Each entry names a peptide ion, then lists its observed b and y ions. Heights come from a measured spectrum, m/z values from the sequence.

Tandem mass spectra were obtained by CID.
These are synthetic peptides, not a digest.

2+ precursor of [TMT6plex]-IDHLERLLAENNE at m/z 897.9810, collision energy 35
[343.25, 13][b_1] [376.15, 2][y_3] [458.28, 97][b_2] [497.29, 9][b_6(2+)] [505.19, 2][y_4] [544.27, 2][y_9(2+)] [553.83, 11][b_7(2+)] [576.23, 3][y_5] [595.34, 17][b_3] [600.81, 2][y_10(2+)]
[610.37, 27][b_8(2+)] [645.89, 27][b_9(2+)] [669.34, 3][y_11(2+)] [689.31, 4][y_6] [708.42, 13][b_4] [710.41, 54][b_10(2+)] [726.86, 4][y_12(2+)] [767.43, 55][b_11(2+)] [802.39, 7][y_7] [824.45, 69][b_12(2+)]
[837.47, 26][b_5] [958.50, 23][y_8] [993.57, 9][b_6] [1087.54, 11][y_9] [1106.65, 7][b_7] [1200.62, 10][y_10] [1219.74, 17][b_8] [1290.77, 9][b_9] [1337.68, 100][y_11] [1419.82, 8][b_10]
[1452.71, 19][y_12] [1533.86, 1][b_11]

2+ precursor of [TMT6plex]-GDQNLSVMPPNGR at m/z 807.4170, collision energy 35
[287.19, 5][b_1] [346.18, 1][y_3] [402.22, 44][b_2] [443.24, 6][y_4] [530.28, 8][b_3] [540.29, 84][y_5] [644.32, 22][b_4] [671.33, 30][y_6] [757.40, 24][b_5] [770.40, 12][y_7]
[844.44, 25][b_6] [857.43, 27][y_8] [943.50, 45][b_7] [970.51, 12][y_9] [1074.55, 100][b_8] [1084.56, 10][y_10] [1171.60, 3][b_9] [1212.62, 40][y_11] [1327.64, 3][y_12] [1382.69, 1][b_11]
[1439.72, 4][b_12]

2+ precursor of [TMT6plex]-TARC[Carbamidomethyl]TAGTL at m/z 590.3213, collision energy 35
[233.15, 9][y_2] [331.22, 14][b_1] [359.70, 9][b_4(2+)] [402.26, 14][b_2] [410.22, 18][b_5(2+)] [445.74, 14][b_6(2+)] [474.25, 32][b_7(2+)] [524.77, 100][b_8(2+)] [558.36, 91][b_3] [778.39, 9][y_7]
[819.43, 5][b_5] [849.42, 23][y_8] [890.47, 9][b_6] [947.49, 14][b_7]

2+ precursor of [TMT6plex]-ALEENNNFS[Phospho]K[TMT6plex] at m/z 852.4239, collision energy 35
[376.28, 3][y_1] [414.29, 1][b_2] [543.33, 2][b_3] [672.38, 2][b_4] [786.42, 3][b_5] [804.39, 100][y_4] [1014.51, 1][b_7] [1161.51, 1][y_7]

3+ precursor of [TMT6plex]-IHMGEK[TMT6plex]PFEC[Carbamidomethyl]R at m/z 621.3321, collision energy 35
[232.60, 5][y_3(2+)] [335.15, 41][y_2] [343.25, 17][b_1] [399.21, 2][b_5(2+)] [464.19, 2][y_3] [480.31, 13][b_2] [533.29, 20][y_6(2+)] [577.84, 51][b_6(2+)] [597.81, 8][y_7(2+)] [611.35, 9][b_3]
[626.37, 7][b_7(2+)] [668.38, 3][b_4] [691.84, 18][y_9(2+)] [699.90, 11][b_8(2+)] [708.31, 20][y_5] [760.37, 62][y_10(2+)] [764.42, 100][b_9(2+)] [797.42, 15][b_5] [844.44, 16][b_10(2+)] [1065.57, 3][y_6]
[1251.73, 2][b_7] [1382.68, 1][y_9]

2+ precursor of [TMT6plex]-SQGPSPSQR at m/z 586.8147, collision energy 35
[175.12, 19][y_1] [244.13, 3][y_4(2+)] [287.65, 7][y_5(2+)] [303.18, 11][y_2] [317.20, 17][b_1] [336.18, 4][y_6(2+)] [364.69, 3][y_7(2+)] [428.72, 7][y_8(2+)] [445.26, 46][b_2] [487.26, 26][y_4]
[502.28, 40][b_3] [574.29, 19][y_5] [599.34, 7][b_4] [671.35, 26][y_6] [686.37, 100][b_5] [728.37, 51][y_7] [856.43, 32][y_8] [870.45, 19][b_7] [998.51, 46][b_8]

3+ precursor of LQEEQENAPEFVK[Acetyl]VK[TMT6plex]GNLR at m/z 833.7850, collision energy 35
[242.15, 3][b_2] [371.19, 3][b_3] [402.25, 1][y_3] [408.77, 3][y_5(2+)] [458.30, 7][y_6(2+)] [459.27, 5][y_4] [500.24, 9][b_4] [543.35, 9][y_7(2+)] [592.89, 5][y_8(2+)] [628.29, 5][b_5]
[666.42, 4][y_9(2+)] [730.94, 3][y_10(2+)] [757.34, 11][b_6] [779.47, 100][y_11(2+)] [792.88, 4][b_13(2+)] [814.99, 37][y_12(2+)] [816.53, 32][y_5] [871.38, 7][b_7] [872.01, 50][y_13(2+)] [915.59, 2][y_6]
[936.53, 41][y_14(2+)] [942.42, 8][b_8] [1000.56, 36][y_15(2+)] [1021.04, 3][b_15(2+)] [1039.47, 2][b_9] [1049.55, 2][b_16(2+)] [1065.08, 29][y_16(2+)] [1085.70, 2][y_7] [1106.58, 2][b_17(2+)] [1129.60, 79][y_17(2+)]
[1163.12, 6][b_18(2+)] [1168.51, 2][b_10] [1193.63, 2][y_18(2+)] [1584.75, 1][b_13]

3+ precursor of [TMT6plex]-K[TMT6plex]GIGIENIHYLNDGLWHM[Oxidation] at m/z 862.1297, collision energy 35
[303.11, 5][y_2] [379.27, 1][b_3(2+)] [407.78, 5][b_4(2+)] [464.32, 1][b_5(2+)] [489.19, 4][y_3] [501.23, 1][y_8(2+)] [528.84, 6][b_6(2+)] [582.76, 4][y_9(2+)] [585.87, 29][b_7(2+)] [587.43, 9][b_1]
[602.28, 2][y_4] [642.41, 29][b_8(2+)] [644.45, 2][b_2] [651.29, 5][y_10(2+)] [659.30, 14][y_5] [707.83, 2][y_11(2+)] [710.94, 38][b_9(2+)] [757.53, 5][b_3] [764.85, 9][y_12(2+)] [774.32, 9][y_6]
[792.47, 21][b_10(2+)] [814.56, 6][b_4] [829.38, 100][y_13(2+)] [849.01, 8][b_11(2+)] [885.92, 2][y_14(2+)] [888.37, 8][y_7] [906.03, 10][b_12(2+)] [914.43, 2][y_15(2+)] [927.64, 4][b_5] [963.55, 56][b_13(2+)]
[970.97, 2][y_16(2+)] [992.06, 11][b_14(2+)] [999.48, 4][y_17(2+)] [1001.45, 9][y_8] [1048.60, 36][b_15(2+)] [1056.68, 6][b_6] [1141.64, 35][b_16(2+)] [1164.51, 8][y_9] [1170.72, 5][b_7] [1210.17, 5][b_17(2+)]
[1283.81, 8][b_8] [1301.57, 4][y_10] [1420.87, 1][b_9]

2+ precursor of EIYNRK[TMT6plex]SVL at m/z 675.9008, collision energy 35
[231.17, 1][y_2] [243.13, 1][b_2] [406.20, 1][b_3] [416.28, 4][y_5(2+)] [473.31, 4][y_6(2+)] [517.30, 10][b_6(2+)] [520.24, 2][b_4] [554.84, 10][y_7(2+)] [560.82, 15][b_7(2+)] [610.35, 67][b_8(2+)]
[611.38, 100][y_8(2+)] [831.56, 2][y_5] [945.60, 2][y_6] [1108.67, 3][y_7]